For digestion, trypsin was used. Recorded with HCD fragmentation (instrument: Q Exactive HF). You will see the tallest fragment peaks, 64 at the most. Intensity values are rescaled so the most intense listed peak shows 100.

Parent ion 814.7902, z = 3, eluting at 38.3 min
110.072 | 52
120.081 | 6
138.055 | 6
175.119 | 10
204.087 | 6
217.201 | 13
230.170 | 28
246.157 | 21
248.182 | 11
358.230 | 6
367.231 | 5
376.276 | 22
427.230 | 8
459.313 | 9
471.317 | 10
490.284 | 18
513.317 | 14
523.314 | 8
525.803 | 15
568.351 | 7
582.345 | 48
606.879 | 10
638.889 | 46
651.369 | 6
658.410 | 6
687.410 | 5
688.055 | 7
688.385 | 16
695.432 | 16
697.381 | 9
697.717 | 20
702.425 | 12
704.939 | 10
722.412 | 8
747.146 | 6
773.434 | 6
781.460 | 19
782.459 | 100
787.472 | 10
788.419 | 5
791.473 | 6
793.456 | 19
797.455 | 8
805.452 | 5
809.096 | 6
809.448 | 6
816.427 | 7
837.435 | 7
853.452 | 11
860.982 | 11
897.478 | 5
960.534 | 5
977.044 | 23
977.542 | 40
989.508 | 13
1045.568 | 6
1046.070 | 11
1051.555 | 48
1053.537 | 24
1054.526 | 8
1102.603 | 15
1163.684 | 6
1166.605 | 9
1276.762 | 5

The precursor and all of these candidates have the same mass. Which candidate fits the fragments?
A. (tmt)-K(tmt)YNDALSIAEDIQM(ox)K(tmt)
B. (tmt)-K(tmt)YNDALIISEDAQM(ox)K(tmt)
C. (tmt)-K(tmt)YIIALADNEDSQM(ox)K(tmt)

(tmt)-K(tmt)YNDALIISEDAQM(ox)K(tmt), listed as B. Matched fragment ions of the b and y series: 8 for A, 15 for B and 4 for C.

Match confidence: 99%
Fragment ions: y(1) at 376.276; y(2) at 523.314; y(3) at 651.369; y(4) at 722.412; y(5) at 837.435; y(8) at 1166.605; b(4)(2+) at 490.284; b(5)(2+) at 525.803; b(6) at 1163.684; b(6)(2+) at 582.345; b(7) at 1276.762; b(7)(2+) at 638.889; b(8)(2+) at 695.432; b(11)(2+) at 860.982; b(13)(2+) at 960.534; y(2)-64 at 459.313; y(4)-64 at 658.410; y(5)-64 at 773.434; y(7)-64 at 989.508; y(8)-64 at 1102.603; b(2)-17(2+) at 367.231; precursor-64(3+) at 793.456; whole tag at 230.170